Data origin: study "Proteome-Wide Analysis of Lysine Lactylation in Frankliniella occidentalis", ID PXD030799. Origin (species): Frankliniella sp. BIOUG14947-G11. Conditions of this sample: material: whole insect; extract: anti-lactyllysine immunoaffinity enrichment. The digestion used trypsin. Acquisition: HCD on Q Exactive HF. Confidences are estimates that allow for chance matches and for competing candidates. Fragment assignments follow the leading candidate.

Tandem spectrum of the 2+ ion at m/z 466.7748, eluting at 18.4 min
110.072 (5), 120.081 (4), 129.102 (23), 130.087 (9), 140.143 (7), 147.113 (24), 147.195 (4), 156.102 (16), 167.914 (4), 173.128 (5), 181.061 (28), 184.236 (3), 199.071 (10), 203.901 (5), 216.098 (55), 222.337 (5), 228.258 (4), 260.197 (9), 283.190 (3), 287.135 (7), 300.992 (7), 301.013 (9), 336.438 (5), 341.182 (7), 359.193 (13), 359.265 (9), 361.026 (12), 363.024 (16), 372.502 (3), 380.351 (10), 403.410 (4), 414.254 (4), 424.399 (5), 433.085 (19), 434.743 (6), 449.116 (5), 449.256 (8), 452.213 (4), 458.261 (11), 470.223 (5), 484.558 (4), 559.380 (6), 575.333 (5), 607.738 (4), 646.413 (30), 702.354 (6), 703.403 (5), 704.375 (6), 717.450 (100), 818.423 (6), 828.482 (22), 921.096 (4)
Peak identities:
147.113,y1
260.197,y2
359.265,y3
559.380,y4
646.413,y5
717.450,y6
216.098,b2
287.135,b3
129.102,y1-H2O
130.087,y1-NH3
828.482,y7-NH3
414.254,y7-H2O²⁺
199.071,b2-NH3
458.261,precursor-NH3²⁺
341.182,int. ASK(lac)-H2O
359.193,int. ASK(lac)
Plausible peptides:
1. SQASK(lac)VLK [0.90]
PTMs: lactylation on K5
Elemental formula: C40H73N11O14
Monoisotopic mass: 931.5338 Da
Error: +1.3 ppm
Bonds covered: 6 of 7
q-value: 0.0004
Observed mass: 931.535 Da